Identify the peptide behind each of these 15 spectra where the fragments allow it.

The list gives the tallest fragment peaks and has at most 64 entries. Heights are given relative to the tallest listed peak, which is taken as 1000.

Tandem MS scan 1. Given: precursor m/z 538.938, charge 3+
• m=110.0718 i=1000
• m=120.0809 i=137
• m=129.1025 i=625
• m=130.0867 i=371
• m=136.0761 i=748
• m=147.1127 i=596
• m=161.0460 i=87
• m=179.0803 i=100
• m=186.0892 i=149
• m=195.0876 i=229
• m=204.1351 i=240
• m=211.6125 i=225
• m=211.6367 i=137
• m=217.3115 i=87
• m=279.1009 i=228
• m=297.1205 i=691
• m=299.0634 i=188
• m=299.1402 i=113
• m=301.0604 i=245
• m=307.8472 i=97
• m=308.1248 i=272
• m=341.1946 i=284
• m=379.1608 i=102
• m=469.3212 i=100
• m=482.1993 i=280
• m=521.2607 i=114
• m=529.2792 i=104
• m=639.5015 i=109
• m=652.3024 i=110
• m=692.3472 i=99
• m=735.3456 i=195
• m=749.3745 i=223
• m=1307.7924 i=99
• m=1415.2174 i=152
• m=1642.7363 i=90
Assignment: unassigned
Precursor neutral mass: 1613.792 Da

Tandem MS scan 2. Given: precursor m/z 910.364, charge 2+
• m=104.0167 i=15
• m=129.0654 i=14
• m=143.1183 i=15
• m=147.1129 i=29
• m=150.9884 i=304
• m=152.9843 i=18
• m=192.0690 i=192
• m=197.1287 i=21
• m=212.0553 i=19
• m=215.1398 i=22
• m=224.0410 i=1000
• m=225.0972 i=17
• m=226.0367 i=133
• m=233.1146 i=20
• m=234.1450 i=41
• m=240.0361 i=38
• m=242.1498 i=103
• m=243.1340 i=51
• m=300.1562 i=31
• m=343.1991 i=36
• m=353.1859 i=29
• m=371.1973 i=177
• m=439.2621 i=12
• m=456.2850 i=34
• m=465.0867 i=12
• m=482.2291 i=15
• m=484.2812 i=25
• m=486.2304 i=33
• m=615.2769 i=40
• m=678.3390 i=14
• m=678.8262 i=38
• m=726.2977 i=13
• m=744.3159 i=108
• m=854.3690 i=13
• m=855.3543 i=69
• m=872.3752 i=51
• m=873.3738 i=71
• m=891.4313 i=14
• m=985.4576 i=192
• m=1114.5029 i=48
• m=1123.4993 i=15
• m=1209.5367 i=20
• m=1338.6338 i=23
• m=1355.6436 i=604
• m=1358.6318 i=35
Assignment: none found
Precursor neutral mass: 1818.713 Da

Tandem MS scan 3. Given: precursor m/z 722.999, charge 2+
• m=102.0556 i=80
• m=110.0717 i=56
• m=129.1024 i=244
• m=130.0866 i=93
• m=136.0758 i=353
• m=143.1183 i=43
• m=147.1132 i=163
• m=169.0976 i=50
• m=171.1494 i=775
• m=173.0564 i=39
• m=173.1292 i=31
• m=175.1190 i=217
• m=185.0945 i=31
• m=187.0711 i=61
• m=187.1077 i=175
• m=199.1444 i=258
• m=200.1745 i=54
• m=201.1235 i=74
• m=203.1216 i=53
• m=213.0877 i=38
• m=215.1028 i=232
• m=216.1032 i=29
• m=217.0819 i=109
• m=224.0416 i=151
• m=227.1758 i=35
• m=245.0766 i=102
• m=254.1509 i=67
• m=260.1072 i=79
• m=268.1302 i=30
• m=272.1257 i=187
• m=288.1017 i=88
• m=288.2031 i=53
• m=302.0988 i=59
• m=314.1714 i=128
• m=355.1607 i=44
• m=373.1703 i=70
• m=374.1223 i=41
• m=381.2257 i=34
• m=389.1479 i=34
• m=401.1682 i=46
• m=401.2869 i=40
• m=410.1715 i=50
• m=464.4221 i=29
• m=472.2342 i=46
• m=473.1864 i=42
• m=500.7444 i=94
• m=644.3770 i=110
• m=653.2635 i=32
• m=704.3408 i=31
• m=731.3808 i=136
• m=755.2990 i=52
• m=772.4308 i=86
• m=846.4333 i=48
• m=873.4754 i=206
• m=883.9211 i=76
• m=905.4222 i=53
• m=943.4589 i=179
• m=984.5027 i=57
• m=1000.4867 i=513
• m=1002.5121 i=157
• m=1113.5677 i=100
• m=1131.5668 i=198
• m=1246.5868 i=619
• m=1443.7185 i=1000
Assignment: no reliable match
Precursor neutral mass: 1443.983 Da

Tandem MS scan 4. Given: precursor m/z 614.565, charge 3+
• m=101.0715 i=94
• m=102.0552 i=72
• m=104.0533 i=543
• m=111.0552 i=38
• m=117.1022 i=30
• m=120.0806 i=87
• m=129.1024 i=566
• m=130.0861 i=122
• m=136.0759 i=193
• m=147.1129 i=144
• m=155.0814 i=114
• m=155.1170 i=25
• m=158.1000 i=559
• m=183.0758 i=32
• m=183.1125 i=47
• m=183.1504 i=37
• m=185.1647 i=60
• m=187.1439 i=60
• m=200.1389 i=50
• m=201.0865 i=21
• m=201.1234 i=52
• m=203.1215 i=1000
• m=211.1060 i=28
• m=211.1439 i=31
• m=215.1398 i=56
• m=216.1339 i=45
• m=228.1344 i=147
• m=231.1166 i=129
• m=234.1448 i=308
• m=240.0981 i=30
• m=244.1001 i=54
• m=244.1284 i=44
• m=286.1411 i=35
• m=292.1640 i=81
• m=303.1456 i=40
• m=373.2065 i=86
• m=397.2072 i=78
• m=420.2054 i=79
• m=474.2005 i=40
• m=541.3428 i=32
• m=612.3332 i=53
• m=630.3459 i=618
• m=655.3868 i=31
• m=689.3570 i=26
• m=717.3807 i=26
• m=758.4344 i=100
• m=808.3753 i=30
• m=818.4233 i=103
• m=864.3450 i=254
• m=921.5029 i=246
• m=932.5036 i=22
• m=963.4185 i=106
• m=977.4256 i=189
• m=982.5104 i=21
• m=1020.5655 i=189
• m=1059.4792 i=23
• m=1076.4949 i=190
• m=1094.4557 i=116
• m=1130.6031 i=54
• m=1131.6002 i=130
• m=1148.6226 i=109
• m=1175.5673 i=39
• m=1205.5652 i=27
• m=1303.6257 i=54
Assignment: not identified
Precursor neutral mass: 1840.673 Da

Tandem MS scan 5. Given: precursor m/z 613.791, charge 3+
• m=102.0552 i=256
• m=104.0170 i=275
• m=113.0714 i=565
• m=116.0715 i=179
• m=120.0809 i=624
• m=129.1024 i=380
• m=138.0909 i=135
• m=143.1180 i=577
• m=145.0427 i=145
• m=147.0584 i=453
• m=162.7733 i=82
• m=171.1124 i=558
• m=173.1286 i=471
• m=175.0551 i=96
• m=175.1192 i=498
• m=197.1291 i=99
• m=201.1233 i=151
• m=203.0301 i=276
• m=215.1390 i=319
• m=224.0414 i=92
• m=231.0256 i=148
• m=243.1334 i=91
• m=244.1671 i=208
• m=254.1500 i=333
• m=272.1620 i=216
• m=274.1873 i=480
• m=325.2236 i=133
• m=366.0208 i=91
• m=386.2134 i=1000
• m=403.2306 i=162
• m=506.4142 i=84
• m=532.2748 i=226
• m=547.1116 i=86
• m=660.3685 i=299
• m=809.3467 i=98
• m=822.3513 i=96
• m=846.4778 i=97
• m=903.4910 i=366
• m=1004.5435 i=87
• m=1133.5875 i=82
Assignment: no confident match
Precursor neutral mass: 1838.351 Da

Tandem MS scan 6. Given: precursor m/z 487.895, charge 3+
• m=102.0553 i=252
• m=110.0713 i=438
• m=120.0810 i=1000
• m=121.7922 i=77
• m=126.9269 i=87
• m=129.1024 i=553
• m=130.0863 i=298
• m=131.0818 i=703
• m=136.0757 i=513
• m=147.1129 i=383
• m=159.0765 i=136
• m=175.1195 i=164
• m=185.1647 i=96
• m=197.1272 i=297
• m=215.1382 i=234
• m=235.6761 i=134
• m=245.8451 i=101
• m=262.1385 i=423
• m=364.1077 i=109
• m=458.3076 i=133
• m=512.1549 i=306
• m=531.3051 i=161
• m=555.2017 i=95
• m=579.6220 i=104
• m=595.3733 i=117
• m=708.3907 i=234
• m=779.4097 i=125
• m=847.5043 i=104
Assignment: TGKYM[+15.9949]AFDAAQDK, 0.60
Precursor neutral mass: 1460.663 Da
Labelled peaks:
• m=102.0553 i=252 [unassigned]
• m=110.0713 i=438 [unassigned]
• m=120.0810 i=1000 [Imm-F]
• m=121.7922 i=77 [unassigned]
• m=126.9269 i=87 [unassigned]
• m=129.1024 i=553 [y1-H2O]
• m=130.0863 i=298 [y1-NH3]
• m=131.0818 i=703 [a2]
• m=136.0757 i=513 [Imm-Y]
• m=147.1129 i=383 [y1]
• m=159.0765 i=136 [b2]
• m=175.1195 i=164 [unassigned]
• m=185.1647 i=96 [unassigned]
• m=197.1272 i=297 [unassigned]
• m=215.1382 i=234 [unassigned]
• m=235.6761 i=134 [unassigned]
• m=245.8451 i=101 [unassigned]
• m=262.1385 i=423 [y2]
• m=364.1077 i=109 [unassigned]
• m=458.3076 i=133 [unassigned]
• m=512.1549 i=306 [unassigned]
• m=531.3051 i=161 [unassigned]
• m=555.2017 i=95 [unassigned]
• m=579.6220 i=104 [unassigned]
• m=595.3733 i=117 [unassigned]
• m=708.3907 i=234 [unassigned]
• m=779.4097 i=125 [unassigned]
• m=847.5043 i=104 [unassigned]

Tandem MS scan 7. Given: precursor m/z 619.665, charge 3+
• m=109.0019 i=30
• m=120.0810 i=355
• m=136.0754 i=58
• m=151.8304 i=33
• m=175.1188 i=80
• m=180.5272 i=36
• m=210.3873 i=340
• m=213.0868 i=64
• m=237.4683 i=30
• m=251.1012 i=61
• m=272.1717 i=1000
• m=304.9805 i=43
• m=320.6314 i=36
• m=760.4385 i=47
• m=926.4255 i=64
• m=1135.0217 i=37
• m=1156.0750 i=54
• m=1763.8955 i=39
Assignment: no peptide assigned
Precursor neutral mass: 1855.973 Da

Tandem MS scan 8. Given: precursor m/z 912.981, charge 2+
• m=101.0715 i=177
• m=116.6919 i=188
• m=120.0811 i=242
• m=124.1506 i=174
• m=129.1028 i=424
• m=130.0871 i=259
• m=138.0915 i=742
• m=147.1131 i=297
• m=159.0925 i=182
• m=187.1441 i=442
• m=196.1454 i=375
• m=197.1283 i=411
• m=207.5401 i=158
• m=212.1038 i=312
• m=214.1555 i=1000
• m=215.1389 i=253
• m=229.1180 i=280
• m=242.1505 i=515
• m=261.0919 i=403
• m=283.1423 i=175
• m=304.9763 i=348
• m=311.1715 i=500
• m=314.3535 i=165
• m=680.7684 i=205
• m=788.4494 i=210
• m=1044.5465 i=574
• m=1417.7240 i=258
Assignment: no reliable match
Precursor neutral mass: 1823.947 Da

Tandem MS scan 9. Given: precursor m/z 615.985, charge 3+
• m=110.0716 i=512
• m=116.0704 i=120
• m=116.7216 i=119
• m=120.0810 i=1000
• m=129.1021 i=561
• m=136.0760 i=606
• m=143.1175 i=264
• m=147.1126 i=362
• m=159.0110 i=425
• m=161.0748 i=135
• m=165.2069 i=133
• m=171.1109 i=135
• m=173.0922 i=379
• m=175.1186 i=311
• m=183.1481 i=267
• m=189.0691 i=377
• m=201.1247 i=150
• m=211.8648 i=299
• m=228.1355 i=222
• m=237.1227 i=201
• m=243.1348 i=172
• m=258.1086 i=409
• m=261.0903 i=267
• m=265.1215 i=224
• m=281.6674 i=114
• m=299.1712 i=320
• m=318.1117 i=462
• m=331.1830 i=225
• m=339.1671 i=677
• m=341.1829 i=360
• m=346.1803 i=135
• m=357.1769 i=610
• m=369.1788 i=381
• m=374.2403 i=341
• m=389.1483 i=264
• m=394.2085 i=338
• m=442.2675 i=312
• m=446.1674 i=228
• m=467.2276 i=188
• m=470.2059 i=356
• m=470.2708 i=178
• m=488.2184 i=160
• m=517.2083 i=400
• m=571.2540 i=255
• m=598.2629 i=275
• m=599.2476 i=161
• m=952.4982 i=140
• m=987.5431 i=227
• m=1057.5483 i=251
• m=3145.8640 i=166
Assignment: no confident match
Precursor neutral mass: 1844.933 Da

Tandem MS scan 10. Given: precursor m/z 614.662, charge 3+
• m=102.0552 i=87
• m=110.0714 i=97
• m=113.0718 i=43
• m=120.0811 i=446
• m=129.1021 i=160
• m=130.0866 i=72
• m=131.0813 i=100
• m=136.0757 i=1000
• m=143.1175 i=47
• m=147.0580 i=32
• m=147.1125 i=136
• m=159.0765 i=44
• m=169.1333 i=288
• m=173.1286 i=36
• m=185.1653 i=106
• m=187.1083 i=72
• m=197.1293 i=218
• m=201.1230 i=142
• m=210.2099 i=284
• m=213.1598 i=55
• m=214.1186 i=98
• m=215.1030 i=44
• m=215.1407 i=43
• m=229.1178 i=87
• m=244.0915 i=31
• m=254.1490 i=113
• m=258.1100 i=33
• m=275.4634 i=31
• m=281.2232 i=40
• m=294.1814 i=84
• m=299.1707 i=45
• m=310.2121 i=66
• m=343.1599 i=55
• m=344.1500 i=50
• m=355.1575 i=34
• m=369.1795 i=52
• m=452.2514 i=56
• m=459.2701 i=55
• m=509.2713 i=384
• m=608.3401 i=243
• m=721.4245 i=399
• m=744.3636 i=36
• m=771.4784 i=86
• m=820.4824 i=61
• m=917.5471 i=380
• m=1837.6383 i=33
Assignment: unassigned
Precursor neutral mass: 1840.964 Da

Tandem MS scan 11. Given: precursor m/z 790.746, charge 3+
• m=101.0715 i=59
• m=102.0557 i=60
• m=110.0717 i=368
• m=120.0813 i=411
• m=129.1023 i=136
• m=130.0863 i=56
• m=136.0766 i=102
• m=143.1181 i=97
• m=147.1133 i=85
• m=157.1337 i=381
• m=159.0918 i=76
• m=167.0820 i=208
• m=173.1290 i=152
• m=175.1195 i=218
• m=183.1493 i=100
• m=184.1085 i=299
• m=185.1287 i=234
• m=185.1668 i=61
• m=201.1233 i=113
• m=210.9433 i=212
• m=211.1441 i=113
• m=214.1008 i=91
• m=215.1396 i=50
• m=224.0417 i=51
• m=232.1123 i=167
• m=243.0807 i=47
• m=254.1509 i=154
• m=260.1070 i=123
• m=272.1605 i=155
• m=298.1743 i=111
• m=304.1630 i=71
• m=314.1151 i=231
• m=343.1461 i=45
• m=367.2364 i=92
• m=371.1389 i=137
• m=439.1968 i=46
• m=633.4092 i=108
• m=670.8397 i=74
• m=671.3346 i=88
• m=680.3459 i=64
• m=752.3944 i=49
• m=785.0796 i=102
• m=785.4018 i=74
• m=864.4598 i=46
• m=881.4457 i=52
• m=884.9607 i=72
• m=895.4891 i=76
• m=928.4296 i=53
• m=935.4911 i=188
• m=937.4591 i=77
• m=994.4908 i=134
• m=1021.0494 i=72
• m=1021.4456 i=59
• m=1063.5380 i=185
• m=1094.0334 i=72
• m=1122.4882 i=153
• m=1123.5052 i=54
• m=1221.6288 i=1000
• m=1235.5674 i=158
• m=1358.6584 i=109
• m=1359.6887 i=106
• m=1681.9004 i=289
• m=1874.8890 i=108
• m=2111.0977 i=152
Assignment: QMAGITSPLLHPNDFDFVVIR, 0.90
Elemental formula: C108H168N28O30S
Cleavages seen: 9 of 20
Precursor neutral mass: 2369.216 Da
Labelled peaks:
• m=101.0715 i=59 [a1]
• m=102.0557 i=60 [unassigned]
• m=110.0717 i=368 [Imm-H]
• m=120.0813 i=411 [Imm-F]
• m=129.1023 i=136 [unassigned]
• m=130.0863 i=56 [unassigned]
• m=136.0766 i=102 [unassigned]
• m=143.1181 i=97 [unassigned]
• m=147.1133 i=85 [unassigned]
• m=157.1337 i=381 [unassigned]
• m=159.0918 i=76 [unassigned]
• m=167.0820 i=208 [unassigned]
• m=173.1290 i=152 [unassigned]
• m=175.1195 i=218 [y1]
• m=183.1493 i=100 [internal PL-CO]
• m=184.1085 i=299 [unassigned]
• m=185.1287 i=234 [unassigned]
• m=185.1668 i=61 [unassigned]
• m=201.1233 i=113 [unassigned]
• m=210.9433 i=212 [unassigned]
• m=211.1441 i=113 [internal PL]
• m=214.1008 i=91 [unassigned]
• m=215.1396 i=50 [internal IT]
• m=224.0417 i=51 [unassigned]
• m=232.1123 i=167 [a2]
• m=243.0807 i=47 [b2-NH3]
• m=254.1509 i=154 [internal GIT-H2O]
• m=260.1070 i=123 [b2]
• m=272.1605 i=155 [internal GIT]
• m=298.1743 i=111 [internal SPL]
• m=304.1630 i=71 [unassigned]
• m=314.1151 i=231 [b3-NH3]
• m=343.1461 i=45 [unassigned]
• m=367.2364 i=92 [unassigned]
• m=371.1389 i=137 [b4-NH3]
• m=439.1968 i=46 [unassigned]
• m=633.4092 i=108 [y5]
• m=670.8397 i=74 [y11-H2O²⁺]
• m=671.3346 i=88 [y11-NH3²⁺]
• m=680.3459 i=64 [unassigned]
• m=752.3944 i=49 [unassigned]
• m=785.0796 i=102 [precursor-NH3³⁺]
• m=785.4018 i=74 [unassigned]
• m=864.4598 i=46 [unassigned]
• m=881.4457 i=52 [b9-H2O]
• m=884.9607 i=72 [y15²⁺]
• m=895.4891 i=76 [y7]
• m=928.4296 i=53 [unassigned]
• m=935.4911 i=188 [y16²⁺]
• m=937.4591 i=77 [unassigned]
• m=994.4908 i=134 [unassigned]
• m=1021.0494 i=72 [unassigned]
• m=1021.4456 i=59 [unassigned]
• m=1063.5380 i=185 [unassigned]
• m=1094.0334 i=72 [unassigned]
• m=1122.4882 i=153 [unassigned]
• m=1123.5052 i=54 [unassigned]
• m=1221.6288 i=1000 [y10]
• m=1235.5674 i=158 [unassigned]
• m=1358.6584 i=109 [y11]
• m=1359.6887 i=106 [unassigned]
• m=1681.9004 i=289 [y14]
• m=1874.8890 i=108 [unassigned]
• m=2111.0977 i=152 [y19]

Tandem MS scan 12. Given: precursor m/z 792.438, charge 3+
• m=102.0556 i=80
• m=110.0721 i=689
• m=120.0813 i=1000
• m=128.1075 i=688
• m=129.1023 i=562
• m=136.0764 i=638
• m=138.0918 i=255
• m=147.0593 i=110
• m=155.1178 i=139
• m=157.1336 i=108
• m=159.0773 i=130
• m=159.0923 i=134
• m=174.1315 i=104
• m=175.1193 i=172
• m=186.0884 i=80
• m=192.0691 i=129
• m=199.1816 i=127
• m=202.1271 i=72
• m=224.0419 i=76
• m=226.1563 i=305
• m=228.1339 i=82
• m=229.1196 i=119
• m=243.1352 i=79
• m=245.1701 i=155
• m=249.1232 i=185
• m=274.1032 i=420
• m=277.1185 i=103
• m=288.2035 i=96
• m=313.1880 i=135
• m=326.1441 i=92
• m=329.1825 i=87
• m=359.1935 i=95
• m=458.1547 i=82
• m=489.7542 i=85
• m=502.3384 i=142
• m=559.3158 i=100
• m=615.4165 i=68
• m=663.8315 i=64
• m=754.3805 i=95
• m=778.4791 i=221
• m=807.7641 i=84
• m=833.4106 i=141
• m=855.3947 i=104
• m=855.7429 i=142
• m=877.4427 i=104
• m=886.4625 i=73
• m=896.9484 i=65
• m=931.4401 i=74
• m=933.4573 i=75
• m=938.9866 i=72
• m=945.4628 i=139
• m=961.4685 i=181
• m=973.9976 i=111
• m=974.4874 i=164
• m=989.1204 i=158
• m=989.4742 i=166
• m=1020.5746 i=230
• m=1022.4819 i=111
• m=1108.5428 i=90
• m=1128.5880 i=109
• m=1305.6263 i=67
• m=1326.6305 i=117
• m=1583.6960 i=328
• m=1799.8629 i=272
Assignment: KLPM[+15.9949]ATVEIEVQNQYLTIIR, 0.90
Elemental formula: C106H179N27O32S
Cleavages seen: 8 of 19
Precursor neutral mass: 2374.292 Da
Labelled peaks:
• m=102.0556 i=80 [Imm-E]
• m=110.0721 i=689 [unassigned]
• m=120.0813 i=1000 [unassigned]
• m=128.1075 i=688 [unassigned]
• m=129.1023 i=562 [unassigned]
• m=136.0764 i=638 [Imm-Y]
• m=138.0918 i=255 [unassigned]
• m=147.0593 i=110 [unassigned]
• m=155.1178 i=139 [unassigned]
• m=157.1336 i=108 [unassigned]
• m=159.0773 i=130 [unassigned]
• m=159.0923 i=134 [unassigned]
• m=174.1315 i=104 [unassigned]
• m=175.1193 i=172 [y1]
• m=186.0884 i=80 [unassigned]
• m=192.0691 i=129 [unassigned]
• m=199.1816 i=127 [unassigned]
• m=202.1271 i=72 [unassigned]
• m=224.0419 i=76 [unassigned]
• m=226.1563 i=305 [unassigned]
• m=228.1339 i=82 [unassigned]
• m=229.1196 i=119 [unassigned]
• m=243.1352 i=79 [unassigned]
• m=245.1701 i=155 [unassigned]
• m=249.1232 i=185 [unassigned]
• m=274.1032 i=420 [unassigned]
• m=277.1185 i=103 [unassigned]
• m=288.2035 i=96 [y2]
• m=313.1880 i=135 [unassigned]
• m=326.1441 i=92 [unassigned]
• m=329.1825 i=87 [unassigned]
• m=359.1935 i=95 [unassigned]
• m=458.1547 i=82 [unassigned]
• m=489.7542 i=85 [unassigned]
• m=502.3384 i=142 [y4]
• m=559.3158 i=100 [unassigned]
• m=615.4165 i=68 [y5]
• m=663.8315 i=64 [unassigned]
• m=754.3805 i=95 [unassigned]
• m=778.4791 i=221 [y6]
• m=807.7641 i=84 [unassigned]
• m=833.4106 i=141 [unassigned]
• m=855.3947 i=104 [unassigned]
• m=855.7429 i=142 [unassigned]
• m=877.4427 i=104 [unassigned]
• m=886.4625 i=73 [b8]
• m=896.9484 i=65 [unassigned]
• m=931.4401 i=74 [unassigned]
• m=933.4573 i=75 [unassigned]
• m=938.9866 i=72 [unassigned]
• m=945.4628 i=139 [unassigned]
• m=961.4685 i=181 [unassigned]
• m=973.9976 i=111 [unassigned]
• m=974.4874 i=164 [unassigned]
• m=989.1204 i=158 [unassigned]
• m=989.4742 i=166 [unassigned]
• m=1020.5746 i=230 [y8]
• m=1022.4819 i=111 [unassigned]
• m=1108.5428 i=90 [unassigned]
• m=1128.5880 i=109 [b10]
• m=1305.6263 i=67 [unassigned]
• m=1326.6305 i=117 [unassigned]
• m=1583.6960 i=328 [unassigned]
• m=1799.8629 i=272 [unassigned]

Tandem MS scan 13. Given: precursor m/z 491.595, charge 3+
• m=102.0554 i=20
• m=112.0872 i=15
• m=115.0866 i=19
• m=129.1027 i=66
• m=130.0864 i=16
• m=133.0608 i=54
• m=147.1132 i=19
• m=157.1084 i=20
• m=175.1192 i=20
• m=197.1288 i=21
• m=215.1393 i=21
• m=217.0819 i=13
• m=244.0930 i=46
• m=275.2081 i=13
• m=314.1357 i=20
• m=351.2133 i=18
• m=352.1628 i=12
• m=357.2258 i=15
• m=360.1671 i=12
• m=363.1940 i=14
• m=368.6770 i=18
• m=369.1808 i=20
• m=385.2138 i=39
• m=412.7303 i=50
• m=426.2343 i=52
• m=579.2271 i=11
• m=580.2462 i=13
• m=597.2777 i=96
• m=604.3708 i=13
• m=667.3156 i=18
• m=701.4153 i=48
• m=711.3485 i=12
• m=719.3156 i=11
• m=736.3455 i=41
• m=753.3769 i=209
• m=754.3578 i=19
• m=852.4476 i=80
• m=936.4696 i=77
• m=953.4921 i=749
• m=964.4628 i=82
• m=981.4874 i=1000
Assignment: unidentified
Precursor neutral mass: 1471.763 Da

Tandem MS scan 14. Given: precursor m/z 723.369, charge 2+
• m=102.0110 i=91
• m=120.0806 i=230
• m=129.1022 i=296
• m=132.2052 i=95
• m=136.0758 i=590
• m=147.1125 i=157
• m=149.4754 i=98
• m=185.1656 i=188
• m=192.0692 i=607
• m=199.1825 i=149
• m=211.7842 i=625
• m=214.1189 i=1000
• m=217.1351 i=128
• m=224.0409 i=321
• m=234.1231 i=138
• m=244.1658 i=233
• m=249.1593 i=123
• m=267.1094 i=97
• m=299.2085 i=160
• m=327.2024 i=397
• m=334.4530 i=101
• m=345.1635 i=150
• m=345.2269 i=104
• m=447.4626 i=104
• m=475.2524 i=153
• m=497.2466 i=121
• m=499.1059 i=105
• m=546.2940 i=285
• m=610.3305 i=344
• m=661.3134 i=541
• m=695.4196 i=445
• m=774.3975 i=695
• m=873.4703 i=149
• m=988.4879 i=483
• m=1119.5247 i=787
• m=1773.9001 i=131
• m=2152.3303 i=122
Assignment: no peptide assigned
Precursor neutral mass: 1444.723 Da

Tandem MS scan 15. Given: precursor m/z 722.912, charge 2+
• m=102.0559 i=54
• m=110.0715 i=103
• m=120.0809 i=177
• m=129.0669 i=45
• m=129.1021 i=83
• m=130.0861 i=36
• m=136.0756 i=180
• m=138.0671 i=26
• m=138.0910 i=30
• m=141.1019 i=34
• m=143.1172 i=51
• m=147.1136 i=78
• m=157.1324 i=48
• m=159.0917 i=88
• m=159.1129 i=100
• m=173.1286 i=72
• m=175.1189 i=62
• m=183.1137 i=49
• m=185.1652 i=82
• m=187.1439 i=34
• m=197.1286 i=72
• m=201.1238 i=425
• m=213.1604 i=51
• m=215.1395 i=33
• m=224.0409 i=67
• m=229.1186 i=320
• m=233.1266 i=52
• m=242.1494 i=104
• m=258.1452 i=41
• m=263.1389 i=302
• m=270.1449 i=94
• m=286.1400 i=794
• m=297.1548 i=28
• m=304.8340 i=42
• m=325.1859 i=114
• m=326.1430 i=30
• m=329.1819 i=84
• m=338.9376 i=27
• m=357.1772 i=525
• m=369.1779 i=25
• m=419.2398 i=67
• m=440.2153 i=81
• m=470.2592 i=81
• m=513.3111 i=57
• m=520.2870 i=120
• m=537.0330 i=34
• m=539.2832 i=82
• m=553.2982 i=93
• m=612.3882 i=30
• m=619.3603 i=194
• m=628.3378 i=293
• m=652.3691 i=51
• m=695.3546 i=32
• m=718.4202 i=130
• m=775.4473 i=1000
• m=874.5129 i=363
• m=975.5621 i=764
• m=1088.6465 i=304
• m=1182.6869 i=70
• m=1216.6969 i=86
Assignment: unknown
Precursor neutral mass: 1443.809 Da

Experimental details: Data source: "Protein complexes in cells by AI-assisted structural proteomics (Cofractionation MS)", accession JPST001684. The material is from Bacillus subtilis subsp. subtilis str. 168. The protease used was trypsin. Run on Q Exactive.